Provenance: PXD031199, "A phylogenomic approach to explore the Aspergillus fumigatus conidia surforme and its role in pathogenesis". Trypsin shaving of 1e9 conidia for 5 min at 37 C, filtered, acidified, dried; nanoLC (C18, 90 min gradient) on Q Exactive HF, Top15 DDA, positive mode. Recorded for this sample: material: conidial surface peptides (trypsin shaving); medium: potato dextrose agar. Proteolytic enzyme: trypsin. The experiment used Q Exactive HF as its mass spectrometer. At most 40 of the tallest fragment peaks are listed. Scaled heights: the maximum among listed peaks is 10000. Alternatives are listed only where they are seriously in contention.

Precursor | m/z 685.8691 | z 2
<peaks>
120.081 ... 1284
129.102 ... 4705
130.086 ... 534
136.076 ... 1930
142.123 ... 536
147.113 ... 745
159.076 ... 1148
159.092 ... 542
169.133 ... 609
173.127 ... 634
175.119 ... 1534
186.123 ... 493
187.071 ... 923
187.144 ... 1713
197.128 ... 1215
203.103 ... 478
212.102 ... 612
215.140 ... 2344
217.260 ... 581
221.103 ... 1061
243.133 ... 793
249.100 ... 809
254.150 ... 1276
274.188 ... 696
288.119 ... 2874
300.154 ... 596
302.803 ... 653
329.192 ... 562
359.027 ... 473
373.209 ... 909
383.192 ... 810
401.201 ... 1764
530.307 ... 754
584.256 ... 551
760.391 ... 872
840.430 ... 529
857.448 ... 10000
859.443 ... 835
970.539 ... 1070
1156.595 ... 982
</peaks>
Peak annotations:
175.119	y1 +R
274.188	y2 +V
530.307	y4 +QQ
760.391	y6 +TE
857.448	y7 +P
970.539	y8 +I
1156.595	y10 +GE
215.140	b2 +LT
401.201	b4 +GE
840.430	y7-17
197.128	b2-18
254.150	b3-18
383.192	b4-18
187.144	a2
373.209	a4
159.076	int(TG)
187.071	int(GE)
243.133	int(EI)
288.119	int(TGE)
300.154	int(GEI)
Top candidate: LTGEIPTEQQVR (0.99)
Modifications: none
Formula: C58H99N17O21
Monoisotopic mass: 1369.7201 Da
Precursor mass error: +2.6 ppm
Explained intensity: 64%
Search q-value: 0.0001
Measured neutral mass: 1369.724 Da
Order not shown by the fragments: L1-T2, G3-E4, T7-E8